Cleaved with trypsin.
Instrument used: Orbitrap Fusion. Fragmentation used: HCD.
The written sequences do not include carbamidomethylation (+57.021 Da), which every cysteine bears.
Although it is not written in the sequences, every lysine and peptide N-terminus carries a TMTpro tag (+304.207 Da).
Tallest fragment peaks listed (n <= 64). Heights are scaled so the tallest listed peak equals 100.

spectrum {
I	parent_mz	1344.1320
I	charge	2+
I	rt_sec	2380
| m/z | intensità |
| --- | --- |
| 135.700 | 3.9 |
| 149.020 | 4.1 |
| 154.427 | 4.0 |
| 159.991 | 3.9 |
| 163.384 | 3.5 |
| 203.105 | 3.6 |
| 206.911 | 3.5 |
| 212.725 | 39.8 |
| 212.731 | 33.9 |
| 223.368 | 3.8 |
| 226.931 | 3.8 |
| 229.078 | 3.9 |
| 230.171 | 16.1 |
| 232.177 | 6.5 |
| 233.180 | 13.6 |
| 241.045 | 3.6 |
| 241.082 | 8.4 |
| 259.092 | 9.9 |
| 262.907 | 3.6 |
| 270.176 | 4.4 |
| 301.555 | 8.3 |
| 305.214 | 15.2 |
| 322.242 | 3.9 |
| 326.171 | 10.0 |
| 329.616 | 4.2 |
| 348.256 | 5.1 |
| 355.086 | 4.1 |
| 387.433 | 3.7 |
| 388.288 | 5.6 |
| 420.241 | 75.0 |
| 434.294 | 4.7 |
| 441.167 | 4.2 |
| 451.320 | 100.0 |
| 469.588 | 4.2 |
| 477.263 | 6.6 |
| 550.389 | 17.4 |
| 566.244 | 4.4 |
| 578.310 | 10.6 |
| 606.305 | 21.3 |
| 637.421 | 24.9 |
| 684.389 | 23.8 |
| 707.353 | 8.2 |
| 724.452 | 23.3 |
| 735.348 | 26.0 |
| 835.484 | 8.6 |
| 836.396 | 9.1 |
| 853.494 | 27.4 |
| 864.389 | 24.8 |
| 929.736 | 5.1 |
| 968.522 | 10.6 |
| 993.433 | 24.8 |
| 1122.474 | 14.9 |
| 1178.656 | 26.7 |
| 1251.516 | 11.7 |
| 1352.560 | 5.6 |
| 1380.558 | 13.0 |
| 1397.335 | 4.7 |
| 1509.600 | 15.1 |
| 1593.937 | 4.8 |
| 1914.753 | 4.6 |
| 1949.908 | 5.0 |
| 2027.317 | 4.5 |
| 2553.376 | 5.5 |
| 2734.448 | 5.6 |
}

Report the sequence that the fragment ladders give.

A neutral mass of 2686.249 Da follows from the precursor at m/z 1344.1320 with charge 2+.

y ladder (C-terminus first), start = water + proton (19.018):
y1 451.320: +432.302 = K(+304.21)
y2 550.389: +99.069 = V
y3 637.421: +87.032 = S
y4 724.452: +87.031 = S
y5 853.494: +129.042 = E
y6 968.522: +115.028 = D
y8 1178.656: +210.134 = a gap consistent with L/I + P
Subtracting the last y ion from MH+: 1508.60 = a gap (residues unknown)

b ions read from the N-terminal end; the starting point is a proton (1.007):
b1 420.241: +419.234 = D with the terminal +304.21
b2 477.263: +57.022 = G
b3 606.305: +129.042 = E
b4 735.348: +129.043 = E
b5 864.389: +129.041 = E
b6 993.433: +129.044 = E
b7 1122.474: +129.041 = E
b8 1251.516: +129.042 = E
b9 1380.558: +129.042 = E
b10 1509.600: +129.042 = E

What the steps support is DGEEEEEEEE<210.134>DESSVK; they leave the rest open.

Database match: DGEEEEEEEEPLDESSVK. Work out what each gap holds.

210.134 Da is PL, whose residues add up to 210.137.
Whole peptide: calculated 2686.248 Da, measured 2686.249.

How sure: 0.99
Peak identities: {"451.320": "y1", "550.389": "y2", "637.421": "y3", "724.452": "y4", "853.494": "y5", "968.522": "y6", "1178.656": "y8", "420.241": "b1", "477.263": "b2", "606.305": "b3", "735.348": "b4", "864.389": "b5", "993.433": "b6", "1122.474": "b7", "1251.516": "b8", "1380.558": "b9", "1509.600": "b10", "434.294": "y1-NH3", "835.484": "y5-H2O", "578.310": "a3", "707.353": "a4", "836.396": "a5", "1352.560": "a9", "241.082": "internal EE-H2O", "259.092": "internal EE", "326.171": "internal PLD", "305.214": "tag ion"}